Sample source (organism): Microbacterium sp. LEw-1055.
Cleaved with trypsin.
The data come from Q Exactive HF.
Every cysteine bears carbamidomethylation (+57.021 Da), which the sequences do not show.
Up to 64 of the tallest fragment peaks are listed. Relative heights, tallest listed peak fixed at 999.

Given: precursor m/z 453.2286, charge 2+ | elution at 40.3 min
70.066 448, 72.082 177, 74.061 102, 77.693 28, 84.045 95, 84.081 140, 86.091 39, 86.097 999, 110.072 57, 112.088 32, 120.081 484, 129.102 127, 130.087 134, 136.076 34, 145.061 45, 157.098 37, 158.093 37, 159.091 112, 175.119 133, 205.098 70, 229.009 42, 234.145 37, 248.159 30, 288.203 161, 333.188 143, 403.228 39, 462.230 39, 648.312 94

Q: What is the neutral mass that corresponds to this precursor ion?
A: 904.443 Da, obtained as 2 × (m/z − 1.00728).

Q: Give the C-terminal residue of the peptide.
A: Arginine [R].

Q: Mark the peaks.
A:
175.119,y1+ +R
333.188,y3+ +GT
462.230,y4+ +E
648.312,y5+ +W
145.061,b2+ +SG
158.093,y1-NH3+
74.061,Imm-T
84.045,Imm-E-H2O
86.097,Imm-L/I
112.088,Imm-R-NH3
159.091,Imm-W

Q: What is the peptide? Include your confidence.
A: SGIWEGTR
ID confidence: very high

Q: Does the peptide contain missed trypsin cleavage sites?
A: No.

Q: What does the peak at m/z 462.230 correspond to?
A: mz=462.230; ion=y4+; description=the last 4 residues (EGTR), charge 1+

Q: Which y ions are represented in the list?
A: y1, y3, y4 and y5.

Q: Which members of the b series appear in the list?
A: b2.